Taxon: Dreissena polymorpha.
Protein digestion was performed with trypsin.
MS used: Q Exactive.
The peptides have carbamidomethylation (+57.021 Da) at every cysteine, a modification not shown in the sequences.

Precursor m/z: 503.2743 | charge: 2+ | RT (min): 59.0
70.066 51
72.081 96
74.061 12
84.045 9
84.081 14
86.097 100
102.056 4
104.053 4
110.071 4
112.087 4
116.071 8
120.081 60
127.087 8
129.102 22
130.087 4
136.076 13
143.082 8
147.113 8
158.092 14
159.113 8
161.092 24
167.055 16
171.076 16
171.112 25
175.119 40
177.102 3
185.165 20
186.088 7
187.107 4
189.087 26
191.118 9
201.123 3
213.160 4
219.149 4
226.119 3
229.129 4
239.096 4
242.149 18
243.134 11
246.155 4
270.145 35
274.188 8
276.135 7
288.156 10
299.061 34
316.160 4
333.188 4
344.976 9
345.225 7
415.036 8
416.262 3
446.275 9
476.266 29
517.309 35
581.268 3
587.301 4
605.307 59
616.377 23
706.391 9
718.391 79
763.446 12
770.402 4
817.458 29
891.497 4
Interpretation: TSVLEMVAR (very high)
Mods: none
Calculated monoisotopic mass: 1004.5325 Da
Precursor error: +1.6 ppm
Share of listed intensity explained: 61%
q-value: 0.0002
From protein: Dynamin-like GTPase OPA1, mitochondrial (DPMN_131210, A0A9D4H466)
Position in protein: 364-372
Neutral mass: 1004.534 Da
Peaks accounted for: 72.081 = immonium V, 74.061 = a1, 84.045 = immonium E-H2O, 86.097 = immonium L/I, 102.056 = immonium E, 104.053 = immonium M, 112.087 = immonium R-NH3, 158.092 = y1-NH3, 159.113 = internal SV-CO, 161.092 = a2, 171.076 = b2-H2O, 171.112 = internal VA, 175.119 = y1, 185.165 = internal VL-CO, 187.107 = internal SV, 189.087 = b2, 213.160 = internal VL, 229.129 = y2-NH3, 243.134 = internal LE, 246.155 = y2, 270.145 = b3-H2O, 288.156 = b3, 345.225 = y3, 476.266 = y4, 587.301 = y5-H2O, 605.307 = y5, 718.391 = y6, 817.458 = y7